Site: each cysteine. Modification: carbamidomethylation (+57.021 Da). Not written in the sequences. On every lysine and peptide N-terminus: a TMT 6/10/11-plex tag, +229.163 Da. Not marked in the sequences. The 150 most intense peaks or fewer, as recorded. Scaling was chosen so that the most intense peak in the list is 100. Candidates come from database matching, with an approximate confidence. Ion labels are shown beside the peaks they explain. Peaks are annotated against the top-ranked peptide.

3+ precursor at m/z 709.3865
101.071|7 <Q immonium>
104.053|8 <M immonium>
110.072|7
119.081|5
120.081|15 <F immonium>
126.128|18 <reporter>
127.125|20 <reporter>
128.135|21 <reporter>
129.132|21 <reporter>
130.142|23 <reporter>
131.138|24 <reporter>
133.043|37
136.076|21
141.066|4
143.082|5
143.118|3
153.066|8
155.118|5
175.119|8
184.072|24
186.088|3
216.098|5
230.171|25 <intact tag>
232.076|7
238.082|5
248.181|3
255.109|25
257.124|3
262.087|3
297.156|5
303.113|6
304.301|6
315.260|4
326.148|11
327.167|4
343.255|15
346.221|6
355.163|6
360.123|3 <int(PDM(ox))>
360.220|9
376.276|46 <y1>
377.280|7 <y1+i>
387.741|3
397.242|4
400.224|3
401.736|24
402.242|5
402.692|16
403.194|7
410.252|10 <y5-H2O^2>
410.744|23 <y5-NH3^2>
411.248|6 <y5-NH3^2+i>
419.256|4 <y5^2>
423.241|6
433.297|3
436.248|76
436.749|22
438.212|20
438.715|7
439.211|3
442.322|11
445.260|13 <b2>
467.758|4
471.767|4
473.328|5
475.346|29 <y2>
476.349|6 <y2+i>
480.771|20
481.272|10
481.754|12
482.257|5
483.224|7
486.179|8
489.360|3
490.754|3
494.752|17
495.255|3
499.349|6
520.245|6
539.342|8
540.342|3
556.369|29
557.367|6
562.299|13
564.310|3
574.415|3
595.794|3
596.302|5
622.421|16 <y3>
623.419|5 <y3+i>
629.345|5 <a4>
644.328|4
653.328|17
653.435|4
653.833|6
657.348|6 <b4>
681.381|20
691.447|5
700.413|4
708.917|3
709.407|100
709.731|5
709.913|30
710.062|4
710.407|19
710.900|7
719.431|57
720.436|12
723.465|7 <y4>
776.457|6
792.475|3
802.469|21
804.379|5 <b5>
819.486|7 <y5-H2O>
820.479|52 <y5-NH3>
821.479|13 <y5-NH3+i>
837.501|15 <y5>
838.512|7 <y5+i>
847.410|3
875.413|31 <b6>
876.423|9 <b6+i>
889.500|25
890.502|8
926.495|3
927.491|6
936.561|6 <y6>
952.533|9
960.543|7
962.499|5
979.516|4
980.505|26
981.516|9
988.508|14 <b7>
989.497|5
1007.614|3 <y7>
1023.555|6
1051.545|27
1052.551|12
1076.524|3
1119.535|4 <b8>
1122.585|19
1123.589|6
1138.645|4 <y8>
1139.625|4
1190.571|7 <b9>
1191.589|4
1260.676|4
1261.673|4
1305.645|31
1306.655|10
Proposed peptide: SQPDM(ox)AIMAVNTFVK, firm
Modified residues: oxidation on M5
Molecular formula: C88[13C]8H158N20[15N]2O27S2
Precursor error: +2.8 ppm
Matched intensity: 31%
Cleavages seen: 12 of 14
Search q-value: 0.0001
Species: Rattus norvegicus
Neutral mass: 2125.138 Da

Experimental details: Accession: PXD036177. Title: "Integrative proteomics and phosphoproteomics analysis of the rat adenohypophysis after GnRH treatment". The sample was prepared from Rattus norvegicus. Peptides were generated by digestion with trypsin. Tandem mass spectra were obtained on Q Exactive HF by means of HCD fragmentation.